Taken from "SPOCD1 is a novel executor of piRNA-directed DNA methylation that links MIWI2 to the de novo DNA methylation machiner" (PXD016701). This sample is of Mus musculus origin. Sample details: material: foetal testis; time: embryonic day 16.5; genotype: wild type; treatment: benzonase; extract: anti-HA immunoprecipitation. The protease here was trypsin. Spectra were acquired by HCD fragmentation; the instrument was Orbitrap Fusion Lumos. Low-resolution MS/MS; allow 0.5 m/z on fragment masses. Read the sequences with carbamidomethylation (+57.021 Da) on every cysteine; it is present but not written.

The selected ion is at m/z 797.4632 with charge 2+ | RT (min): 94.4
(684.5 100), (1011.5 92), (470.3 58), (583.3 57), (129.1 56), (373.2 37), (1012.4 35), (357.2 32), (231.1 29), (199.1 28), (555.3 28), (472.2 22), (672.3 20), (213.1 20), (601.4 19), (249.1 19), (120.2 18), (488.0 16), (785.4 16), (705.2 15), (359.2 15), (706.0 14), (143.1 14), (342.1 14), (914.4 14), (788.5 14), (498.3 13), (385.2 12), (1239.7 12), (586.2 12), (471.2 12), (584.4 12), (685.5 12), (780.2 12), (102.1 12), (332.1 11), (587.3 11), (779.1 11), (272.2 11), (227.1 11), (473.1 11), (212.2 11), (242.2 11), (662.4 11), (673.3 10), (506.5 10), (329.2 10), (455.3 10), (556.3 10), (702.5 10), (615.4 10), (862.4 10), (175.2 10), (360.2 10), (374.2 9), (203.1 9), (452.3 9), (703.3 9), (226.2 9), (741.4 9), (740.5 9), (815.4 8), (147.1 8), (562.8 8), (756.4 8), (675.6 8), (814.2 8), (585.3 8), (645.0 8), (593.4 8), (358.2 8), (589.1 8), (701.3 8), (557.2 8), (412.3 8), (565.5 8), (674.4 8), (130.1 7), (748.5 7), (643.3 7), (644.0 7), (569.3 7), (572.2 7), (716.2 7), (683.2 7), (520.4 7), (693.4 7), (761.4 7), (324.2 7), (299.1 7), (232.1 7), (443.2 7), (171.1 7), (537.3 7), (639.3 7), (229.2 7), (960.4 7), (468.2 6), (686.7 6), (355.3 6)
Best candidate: LLKDLPELALDTPR, firm, 99%
PTMs: none; Monoisotopic mass: 1592.9138 Da; Mass error: -1.2 ppm; Matched intensity: 44%; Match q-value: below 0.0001; From protein: Programmed cell death protein 4 (Pdcd4, Q61823); Location: 243-256; Protein's organism: Mus musculus; Observed mass: 1592.912 Da
Assignments: 684.5 is y12++, 1011.5 is y9, 470.3 is b4, 583.3 is b5, 373.2 is y3, 1012.4 is y9 13C, 199.1 is a2, 555.3 is a5, 672.3 is y6, 601.4 is y5, 785.4 is y7, 914.4 is y8, 788.5 is prec-H2O++, 1239.7 is y11, 584.4 is b5 13C, 272.2 is y2, 227.1 is b2, 662.4 is b6-H2O, 673.3 is y6 13C, 506.5 is y9++, 175.2 is y1, 374.2 is y3 13C, 452.3 is b4-H2O, 562.8 is y10++, 565.5 is b5-H2O, 355.3 is b3